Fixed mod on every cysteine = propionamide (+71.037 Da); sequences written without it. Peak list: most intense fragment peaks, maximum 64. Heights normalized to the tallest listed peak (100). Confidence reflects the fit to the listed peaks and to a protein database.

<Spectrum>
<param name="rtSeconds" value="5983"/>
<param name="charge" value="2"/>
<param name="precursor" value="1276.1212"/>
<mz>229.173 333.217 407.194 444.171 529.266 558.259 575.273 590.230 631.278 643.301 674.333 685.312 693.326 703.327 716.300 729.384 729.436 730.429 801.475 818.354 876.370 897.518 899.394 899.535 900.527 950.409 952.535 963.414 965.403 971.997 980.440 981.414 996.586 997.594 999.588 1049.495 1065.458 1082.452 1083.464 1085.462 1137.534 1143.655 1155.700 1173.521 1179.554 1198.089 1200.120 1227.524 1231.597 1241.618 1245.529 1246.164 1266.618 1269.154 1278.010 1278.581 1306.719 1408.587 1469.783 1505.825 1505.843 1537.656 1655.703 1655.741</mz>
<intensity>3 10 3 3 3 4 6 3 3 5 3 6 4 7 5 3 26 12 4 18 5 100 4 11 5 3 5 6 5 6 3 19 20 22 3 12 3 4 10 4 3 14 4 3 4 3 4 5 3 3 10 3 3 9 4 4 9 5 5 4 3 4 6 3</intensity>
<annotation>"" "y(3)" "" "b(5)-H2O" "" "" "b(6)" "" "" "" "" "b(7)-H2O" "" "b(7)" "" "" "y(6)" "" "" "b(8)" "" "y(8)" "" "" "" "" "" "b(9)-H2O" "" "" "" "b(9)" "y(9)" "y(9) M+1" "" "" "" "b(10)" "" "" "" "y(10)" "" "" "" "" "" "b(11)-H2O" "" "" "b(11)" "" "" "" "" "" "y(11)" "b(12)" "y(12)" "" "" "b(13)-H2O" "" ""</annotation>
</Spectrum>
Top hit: SASTDLQDYTYYFVPAPWLSVK, probability 99%
PTMs: none
Chemical formula: C121H171N25O36
Monoisotopic mass: 2550.2319 Da
Precursor mass error: -1.6 ppm
Intensity explained: 60%
Observed mass: 2550.228 Da
Peptide ends: one end was not made by the enzyme
Order not shown by the fragments: S1-L6, P15-A16, P17-L19, S20-K22

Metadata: Species of origin: Homo sapiens. Sample details: material: cerebral cortex; clinical group: chronic traumatic encephalopathy; extract: sarkosyl-insoluble fraction. The digestion used trypsin. Instrument of acquisition: timsTOF Pro.